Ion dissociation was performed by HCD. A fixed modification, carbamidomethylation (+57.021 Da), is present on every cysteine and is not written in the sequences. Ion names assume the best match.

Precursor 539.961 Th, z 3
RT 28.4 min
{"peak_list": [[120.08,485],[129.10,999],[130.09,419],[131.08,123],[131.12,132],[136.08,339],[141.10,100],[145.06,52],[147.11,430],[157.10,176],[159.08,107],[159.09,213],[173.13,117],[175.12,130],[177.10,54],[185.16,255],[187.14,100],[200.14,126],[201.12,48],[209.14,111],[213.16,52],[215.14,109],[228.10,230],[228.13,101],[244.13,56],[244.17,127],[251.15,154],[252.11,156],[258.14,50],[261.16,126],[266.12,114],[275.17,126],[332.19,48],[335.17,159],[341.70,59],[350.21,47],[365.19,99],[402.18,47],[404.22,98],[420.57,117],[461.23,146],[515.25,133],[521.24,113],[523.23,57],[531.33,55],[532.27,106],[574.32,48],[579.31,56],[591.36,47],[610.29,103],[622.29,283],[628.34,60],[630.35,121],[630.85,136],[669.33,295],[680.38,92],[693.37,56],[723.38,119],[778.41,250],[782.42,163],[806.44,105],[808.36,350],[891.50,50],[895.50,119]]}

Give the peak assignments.
147.11 is y1; 275.17 is y3; 404.22 is y4; 532.27 is y5; 669.33 is y6; 335.17 is y6 2+; 782.42 is y7; 895.50 is y8; 630.35 is y11 2+; 420.57 is y11 3+; 145.06 is b1; 610.29 is b5; 723.38 is b6; 129.10 is y1-H2O; 130.09 is y1-NH3; 200.14 is y2-H2O; 201.12 is y2-NH3; 258.14 is y3-NH3; 515.25 is y5-NH3; 228.10 is b2-H2O; 365.19 is internal-LHN; 630.85 is y11 2+ M+1

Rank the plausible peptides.
(carb)-TTLHNLLLHQEGAK
Match probability: 99%